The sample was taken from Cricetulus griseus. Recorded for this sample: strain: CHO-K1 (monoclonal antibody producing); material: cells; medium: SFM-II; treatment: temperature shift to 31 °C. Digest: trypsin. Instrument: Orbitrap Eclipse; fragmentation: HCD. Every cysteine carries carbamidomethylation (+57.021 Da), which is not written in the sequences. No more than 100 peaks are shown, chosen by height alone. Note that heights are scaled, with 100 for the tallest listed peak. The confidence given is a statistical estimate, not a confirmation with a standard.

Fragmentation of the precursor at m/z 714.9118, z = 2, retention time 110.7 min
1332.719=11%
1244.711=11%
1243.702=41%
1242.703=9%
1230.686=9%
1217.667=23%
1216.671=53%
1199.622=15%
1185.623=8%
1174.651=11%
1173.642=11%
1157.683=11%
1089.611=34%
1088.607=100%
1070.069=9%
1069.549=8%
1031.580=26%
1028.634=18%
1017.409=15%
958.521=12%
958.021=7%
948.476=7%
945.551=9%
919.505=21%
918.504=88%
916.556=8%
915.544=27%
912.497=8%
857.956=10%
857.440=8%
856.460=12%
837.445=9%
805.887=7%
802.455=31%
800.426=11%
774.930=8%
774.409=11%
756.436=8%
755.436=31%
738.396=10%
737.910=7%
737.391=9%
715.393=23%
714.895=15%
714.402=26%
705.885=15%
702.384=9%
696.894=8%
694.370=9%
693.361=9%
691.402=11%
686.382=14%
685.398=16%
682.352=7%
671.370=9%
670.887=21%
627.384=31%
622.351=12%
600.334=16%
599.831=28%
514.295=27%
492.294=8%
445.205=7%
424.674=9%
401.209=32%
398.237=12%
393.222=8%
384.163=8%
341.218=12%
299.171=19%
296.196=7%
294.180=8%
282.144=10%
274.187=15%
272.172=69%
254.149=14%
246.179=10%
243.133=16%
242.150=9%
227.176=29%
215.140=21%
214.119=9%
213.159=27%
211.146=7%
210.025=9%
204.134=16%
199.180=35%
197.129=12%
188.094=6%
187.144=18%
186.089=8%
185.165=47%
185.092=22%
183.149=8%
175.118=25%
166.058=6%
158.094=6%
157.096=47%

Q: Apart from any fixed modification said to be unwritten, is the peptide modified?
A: Modifications to report: none.

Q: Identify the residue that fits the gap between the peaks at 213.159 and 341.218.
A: Here the gap is 128.059, a match for glutamine (Q) with its residue mass of 128.059.

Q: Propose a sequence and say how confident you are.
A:
1. VLQGLYQLLEPR - 0.99

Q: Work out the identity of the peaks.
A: 158.094: y1-NH3 | 175.118: y1 | 185.165: a2 | 199.180: internal-LL-CO | 213.159: b2 | 215.140: internal-LE-CO | 227.176: internal-LL | 242.150: internal-LQ | 243.133: internal-LE | 272.172: y2 | 299.171: internal-LQG | 341.218: b3 | 398.237: b4 | 401.209: y3 | 514.295: y4 | 599.831: y10-H2O²⁺ | 600.334: y10-H2O²⁺ isotope | 627.384: y5 | 755.436: y6 | 756.436: y6 isotope | 802.455: b7 | 915.544: b8 | 918.504: y7 | 919.505: y7 isotope | 1028.634: b9 | 1031.580: y8 | 1088.607: y9 | 1089.611: y9 isotope | 1199.622: y10-NH3 | 1216.671: y10 | 1217.667: y10 isotope

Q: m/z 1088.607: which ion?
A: The signal at m/z 1088.607 is annotated y9: the last 9 residues (GLYQLLEPR), charge 1+.

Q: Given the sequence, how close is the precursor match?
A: The expected m/z is 714.9141, making the error -3.2 ppm.

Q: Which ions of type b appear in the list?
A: b2, b3, b4, b7, b8 and b9.

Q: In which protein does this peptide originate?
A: V-type proton ATPase subunit E 1 (I79_012984, G3HQ89), residues 120 to 131 (shared; other genes: 1).